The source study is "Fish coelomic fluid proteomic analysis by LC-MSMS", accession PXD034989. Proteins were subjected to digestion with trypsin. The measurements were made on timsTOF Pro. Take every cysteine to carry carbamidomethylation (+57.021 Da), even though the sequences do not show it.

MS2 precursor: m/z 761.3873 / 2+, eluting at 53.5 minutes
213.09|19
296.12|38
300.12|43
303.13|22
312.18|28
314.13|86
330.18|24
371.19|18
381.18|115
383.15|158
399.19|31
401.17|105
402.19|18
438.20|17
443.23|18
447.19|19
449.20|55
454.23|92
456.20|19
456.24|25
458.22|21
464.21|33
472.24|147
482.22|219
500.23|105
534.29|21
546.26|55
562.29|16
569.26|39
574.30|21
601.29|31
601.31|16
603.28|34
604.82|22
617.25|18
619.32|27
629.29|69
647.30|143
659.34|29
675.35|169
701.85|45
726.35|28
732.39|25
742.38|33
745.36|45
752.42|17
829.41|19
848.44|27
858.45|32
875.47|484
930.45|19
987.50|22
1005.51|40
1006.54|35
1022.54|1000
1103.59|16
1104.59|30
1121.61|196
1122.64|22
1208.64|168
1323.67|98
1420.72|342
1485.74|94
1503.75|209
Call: TPDSVFISTVYHR (prob. 0.99)
PTMs: none
Calculated mass: 1520.7623 Da
Matched intensity: 79%
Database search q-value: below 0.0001
Fragment ions:
m/z 312.18: y2
m/z 574.30: y4
m/z 675.35: y5
m/z 875.47: y7
m/z 1022.54: y8
m/z 1121.61: y9
m/z 1208.64: y10
m/z 604.82: y10^2
m/z 1323.67: y11
m/z 1420.72: y12
m/z 314.13: b3
m/z 401.17: b4
m/z 500.23: b5
m/z 647.30: b6
m/z 458.22: y3-NH3
m/z 745.36: y6-NH3
m/z 858.45: y7-NH3
m/z 1005.51: y8-NH3
m/z 1103.59: y9-H2O
m/z 1104.59: y9-NH3
m/z 701.85: y12-H2O^2
m/z 296.12: b3-H2O
m/z 383.15: b4-H2O
m/z 482.22: b5-H2O
m/z 629.29: b6-H2O
m/z 742.38: b7-H2O
m/z 829.41: b8-H2O
m/z 930.45: b9-H2O
m/z 472.24: a5
m/z 213.09: int(PD)
m/z 300.12: int(PDS)
m/z 399.19: int(PDSV)
m/z 449.20: int(DSVF)
m/z 546.26: int(PDSVF)
m/z 659.34: int(PDSVFI)